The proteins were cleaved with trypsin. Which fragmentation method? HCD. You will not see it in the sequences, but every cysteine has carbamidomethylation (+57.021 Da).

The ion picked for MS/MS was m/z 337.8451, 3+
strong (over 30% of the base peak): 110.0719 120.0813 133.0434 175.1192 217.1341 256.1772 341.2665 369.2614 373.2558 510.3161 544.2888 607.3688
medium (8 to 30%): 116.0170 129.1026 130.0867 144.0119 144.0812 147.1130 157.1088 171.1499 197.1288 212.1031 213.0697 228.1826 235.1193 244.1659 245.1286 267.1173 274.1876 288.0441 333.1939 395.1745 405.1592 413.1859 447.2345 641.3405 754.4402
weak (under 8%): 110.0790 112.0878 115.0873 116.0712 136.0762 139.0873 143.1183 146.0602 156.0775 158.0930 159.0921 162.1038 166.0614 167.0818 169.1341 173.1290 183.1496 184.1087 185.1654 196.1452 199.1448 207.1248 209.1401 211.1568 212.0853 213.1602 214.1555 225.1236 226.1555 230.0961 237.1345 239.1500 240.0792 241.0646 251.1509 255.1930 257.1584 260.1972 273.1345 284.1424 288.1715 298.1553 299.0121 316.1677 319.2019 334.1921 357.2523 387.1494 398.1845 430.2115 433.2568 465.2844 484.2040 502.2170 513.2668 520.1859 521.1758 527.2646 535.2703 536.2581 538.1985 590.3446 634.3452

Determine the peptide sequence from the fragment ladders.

With m/z 337.8451 and charge 3+, the precursor has a neutral mass of 1010.513 Da.

y ions, from the C-terminus, starting at water plus a proton (19.018):
y1 175.1192: +156.1014 = R
y2 274.1876: +99.0684 = V
y3 373.2558: +99.0682 = V
y4 510.3161: +137.0603 = H
y5 607.3688: +97.0527 = P
y6 754.4402: +147.0714 = F
Interval from the last y ion to the full peptide (MH+): 257.08 = a gap that may be C(+57.02) + P (this step gives no order)

From a start of one proton (1.007), the b ions read from the N-terminal end:
b(n) 405.1592: +404.1519 = unidentified residues
b(n) 502.2170: +97.0578 = P

From these steps alone: (257.08 Da)FPHVVR.

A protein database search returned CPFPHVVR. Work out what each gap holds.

C[Carbamidomethyl]P accounts for the 257.08 gap (calc. 257.083).
The whole peptide comes to 1010.512 Da, against 1010.513 measured.

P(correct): 0.99
Interpreted peaks: immonium H 110.0719, immonium R-NH3 112.0878, immonium F 120.0813, a1 133.0434, y1-H2O 157.1088, y1-NH3 158.0930, y1 175.1192, a2 230.0961, b2-H2O 240.0792, y2-H2O 256.1772, y2-NH3 257.1584, y2 274.1876, y3 373.2558, b3-H2O 387.1494, b3 405.1592, internal PHVV 433.2568, b4-H2O 484.2040, b4 502.2170, y4 510.3161, y5-NH3 590.3446, y5 607.3688, y6 754.4402